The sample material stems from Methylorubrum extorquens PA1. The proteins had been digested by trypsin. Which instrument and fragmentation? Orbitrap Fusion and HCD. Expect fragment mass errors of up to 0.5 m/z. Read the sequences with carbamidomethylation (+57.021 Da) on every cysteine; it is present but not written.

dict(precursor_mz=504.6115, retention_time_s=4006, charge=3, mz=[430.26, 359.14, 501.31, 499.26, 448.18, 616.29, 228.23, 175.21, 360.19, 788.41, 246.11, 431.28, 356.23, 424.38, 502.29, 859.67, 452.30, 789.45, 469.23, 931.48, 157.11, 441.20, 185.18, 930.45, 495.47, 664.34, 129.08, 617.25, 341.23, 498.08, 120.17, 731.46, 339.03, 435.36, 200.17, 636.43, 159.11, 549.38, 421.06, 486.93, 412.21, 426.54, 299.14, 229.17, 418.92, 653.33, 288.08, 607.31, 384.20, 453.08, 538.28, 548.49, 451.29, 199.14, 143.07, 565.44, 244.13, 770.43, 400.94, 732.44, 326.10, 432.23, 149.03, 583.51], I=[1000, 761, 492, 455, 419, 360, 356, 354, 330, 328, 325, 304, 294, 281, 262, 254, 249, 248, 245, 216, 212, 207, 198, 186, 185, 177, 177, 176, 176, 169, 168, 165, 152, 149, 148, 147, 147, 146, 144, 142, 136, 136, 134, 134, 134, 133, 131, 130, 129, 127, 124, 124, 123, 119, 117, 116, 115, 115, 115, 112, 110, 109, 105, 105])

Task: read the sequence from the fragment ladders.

The uncharged mass of the precursor at m/z 504.6115 (3+) is 1510.813 Da.

y-ion ladder, read starting at the C-terminus, from H2O plus a proton (19.018):
y1 175.21: +156.19 = R
y2 246.11: +70.90 = A
y3 359.14: +113.03 = L/I
y4 430.26: +71.12 = A
y5 501.31: +71.05 = A
y6 616.29: +114.98 = D
y7 731.46: +115.17 = D
y8 788.41: +56.95 = G
y10 930.45: +142.04 = tentatively A + A
Gap from the last y ion to MH+: 581.37 = a gap, left open

From a start of one proton (1.007), the b ions read from the N-terminal end:
b? 129.08: +128.07 = a gap (could be K/Q, or A + G, in either order)
b? 356.23: +227.15 = a gap (could be A + R, or K/Q + V, or L/I + N, in either order)
b? 469.23: +113.00 = L/I
b? 653.33: +184.10 = a gap (could be A + L/I, or P + S, in either order)

Joining the ladders at b 469.23 and y 930.45: 113.15 = L/I
Joining the ladders at b 653.33 and y 930.45: 70.95 = A
Joining the ladders at b 653.33 and y 788.41: 71.09 = A

Partial sequence: [gap 128.07][gap 227.15]LLAAGDDAALAR. L = Leu or Ile.

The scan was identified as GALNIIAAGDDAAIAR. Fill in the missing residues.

Gap 128.07 -> GA (128.059)
Gap 227.15 -> LN (227.127)
Total: 1510.810 Da calculated, 1510.813 Da from the precursor.

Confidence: 99%
Annotated peaks: [(129.08, "b2"), (157.11, "y1-H2O"), (175.21, "y1"), (228.23, "y2-H2O"), (246.11, "y2"), (341.23, "y3-H2O"), (356.23, "b4"), (359.14, "y3"), (430.26, "y4"), (431.28, "y4+i"), (451.29, "b5-H2O"), (469.23, "b5"), (501.31, "y5"), (616.29, "y6"), (617.25, "y6+i"), (653.33, "b7"), (731.46, "y7"), (788.41, "y8"), (930.45, "y10")]